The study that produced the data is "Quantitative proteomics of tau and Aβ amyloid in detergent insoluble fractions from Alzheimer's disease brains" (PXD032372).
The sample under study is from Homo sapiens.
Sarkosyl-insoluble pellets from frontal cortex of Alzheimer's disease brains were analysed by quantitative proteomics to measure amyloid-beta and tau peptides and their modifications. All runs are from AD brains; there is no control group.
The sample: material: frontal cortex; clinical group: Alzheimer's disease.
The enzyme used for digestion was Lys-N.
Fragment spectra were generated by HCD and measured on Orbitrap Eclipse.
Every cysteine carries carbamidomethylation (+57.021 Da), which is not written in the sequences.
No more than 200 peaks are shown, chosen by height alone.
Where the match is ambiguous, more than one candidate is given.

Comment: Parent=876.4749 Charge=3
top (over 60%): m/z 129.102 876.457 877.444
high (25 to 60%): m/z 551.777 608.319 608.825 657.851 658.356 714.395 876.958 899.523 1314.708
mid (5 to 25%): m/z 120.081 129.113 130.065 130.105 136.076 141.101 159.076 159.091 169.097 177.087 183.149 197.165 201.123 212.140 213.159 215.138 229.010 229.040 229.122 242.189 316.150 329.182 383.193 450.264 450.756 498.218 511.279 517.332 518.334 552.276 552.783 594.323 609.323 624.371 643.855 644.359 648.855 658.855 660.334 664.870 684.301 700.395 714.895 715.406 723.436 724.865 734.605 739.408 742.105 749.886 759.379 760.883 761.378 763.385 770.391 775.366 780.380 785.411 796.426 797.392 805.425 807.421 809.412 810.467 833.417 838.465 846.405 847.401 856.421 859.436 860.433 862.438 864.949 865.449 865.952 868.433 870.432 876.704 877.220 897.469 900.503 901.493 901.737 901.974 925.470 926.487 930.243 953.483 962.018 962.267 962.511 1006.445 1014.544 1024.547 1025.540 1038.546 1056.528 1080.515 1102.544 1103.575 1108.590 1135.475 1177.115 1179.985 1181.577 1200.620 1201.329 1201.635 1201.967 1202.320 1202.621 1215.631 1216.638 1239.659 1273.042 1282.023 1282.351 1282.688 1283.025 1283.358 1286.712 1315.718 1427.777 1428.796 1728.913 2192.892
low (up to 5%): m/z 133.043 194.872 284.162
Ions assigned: 177.087 = y2 +SA | 517.332 = y5 +KIV | 899.523 = y9 | 450.264 = y9(2+) | 1014.544 = y10 +D | 1200.620 = y11 +W | 900.503 = b9 | 450.756 = b9(2+) | 1102.544 = b11 +SD | 551.777 = b11(2+) | 1215.631 = b12 +L | 608.319 = b12(2+) | 1314.708 = b13 +V | 657.851 = b13(2+) | 1427.777 = b14 +I | 714.395 = b14(2+) | 807.421 = b15(2+) +W | 1728.913 = b16 +D | 864.949 = b16(2+) | 159.076 = y2-H2O | 169.097 = b2-NH3 | 624.371 = b6-NH3 | 648.855 = b13-H2O(2+) | 856.421 = b16-NH3(2+) | 1286.712 = a13 | 316.150 = internal SDL | 383.193 = internal PDAV | 129.113 = imm(R) | 159.091 = imm(W) | 518.334 = y5+i | 552.276 = b11(2+)+i | 552.783 = b11(2+)+2i | 608.825 = b12(2+)+i | 609.323 = b12(2+)+2i | 658.356 = b13(2+)+i | 658.855 = b13(2+)+2i | 714.895 = b14(2+)+i | 865.449 = b16(2+)+i | 865.952 = b16(2+)+2i | 1216.638 = b12+i | 1315.718 = b13+i
Interpretation: KGRISVGSDSDLVIWDPDAVKIVSA
Chance of being right: 90%
Modifications: none | Formula: C116H191N31O38 | Precursor error: +2.4 ppm | Matched intensity: 36% | Bond coverage: 9 of 24 | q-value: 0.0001 | Protein: Dihydropyrimidinase-related protein 3 (DPYSL3, Q14195) | Measured neutral mass: 2626.403 Da